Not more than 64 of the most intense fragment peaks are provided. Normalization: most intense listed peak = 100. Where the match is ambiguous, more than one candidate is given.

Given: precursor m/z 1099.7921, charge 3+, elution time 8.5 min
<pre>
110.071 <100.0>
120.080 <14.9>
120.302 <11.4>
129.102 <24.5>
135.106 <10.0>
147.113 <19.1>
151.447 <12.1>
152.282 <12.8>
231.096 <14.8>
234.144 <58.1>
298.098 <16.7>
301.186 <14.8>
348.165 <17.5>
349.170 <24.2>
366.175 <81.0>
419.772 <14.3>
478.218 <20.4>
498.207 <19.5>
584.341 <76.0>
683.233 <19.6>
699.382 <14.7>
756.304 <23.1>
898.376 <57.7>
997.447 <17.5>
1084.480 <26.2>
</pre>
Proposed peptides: {"DLHC[+57.0215]TESQSEASTEEGHDSLSVGSFEEDSK": "90%"}
Chemical formula: C132H201N37O60S; Precursor mass error: +0.3 ppm; Share of listed intensity explained: 72%
Fragment ions: 147.113 y1 | 234.144 y2 | 349.170 y3 | 478.218 y4 | 898.376 y8 | 997.447 y9 | 1084.480 y10 | 366.175 b3 | 756.304 b6 | 129.102 y1-H2O | 231.096 y4-NH3^2 | 348.165 b3-H2O | 298.098 HC[+57.0215] internal | 110.071 imm. H | 120.080 imm. F

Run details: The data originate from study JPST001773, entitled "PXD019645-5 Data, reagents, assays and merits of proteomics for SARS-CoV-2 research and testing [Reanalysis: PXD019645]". Proteins were proteolysed with trypsin. Spectra from Orbitrap Fusion Lumos.